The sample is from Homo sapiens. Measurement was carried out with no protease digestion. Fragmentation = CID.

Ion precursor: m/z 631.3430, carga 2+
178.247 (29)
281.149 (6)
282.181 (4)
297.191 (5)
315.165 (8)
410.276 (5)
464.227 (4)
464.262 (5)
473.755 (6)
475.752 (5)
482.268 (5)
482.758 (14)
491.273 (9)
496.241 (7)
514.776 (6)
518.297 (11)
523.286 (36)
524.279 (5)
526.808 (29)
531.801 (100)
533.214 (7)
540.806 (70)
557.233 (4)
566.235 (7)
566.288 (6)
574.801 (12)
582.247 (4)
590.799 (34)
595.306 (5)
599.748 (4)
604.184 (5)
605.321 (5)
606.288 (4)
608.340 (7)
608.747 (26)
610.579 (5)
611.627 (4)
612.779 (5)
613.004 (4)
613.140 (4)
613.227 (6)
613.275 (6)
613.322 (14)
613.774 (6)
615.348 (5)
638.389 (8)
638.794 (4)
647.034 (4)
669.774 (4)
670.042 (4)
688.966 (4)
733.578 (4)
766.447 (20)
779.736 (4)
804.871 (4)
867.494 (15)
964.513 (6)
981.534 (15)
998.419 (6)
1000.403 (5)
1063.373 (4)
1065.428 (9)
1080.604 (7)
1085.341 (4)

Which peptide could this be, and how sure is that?
LPAKDIQTNVY (prob. 99%)

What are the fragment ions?
281.149: y2 +VY; 496.241: y4 +TN; 574.801: y10^2; 282.181: b3 +LPA; 410.276: b4 +K; 638.389: b6 +DI; 766.447: b7 +Q; 867.494: b8 +T; 981.534: b9 +N; 491.273: b9^2; 1080.604: b10 +V; 540.806: b10^2; 606.288: y5-H2O; 566.288: y10-NH3^2; 964.513: b9-NH3; 482.268: b9-H2O^2; 482.758: b9-NH3^2; 531.801: b10-H2O^2; 297.191: int. PAK; 315.165: int. AKD

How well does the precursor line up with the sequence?
Against the calculated m/z of 631.3430, the error is 0.0 ppm.

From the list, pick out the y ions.
y2, y4 and y10.

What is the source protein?
26S proteasome non-ATPase regulatory subunit 8 (PSMD8, P48556), residues 215 to 225.

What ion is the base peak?
Assignment for m/z 531.801: b10-H2O^2, i.e. the first 10 residues (LPAKDIQTNV), charge 2+ after loss of water.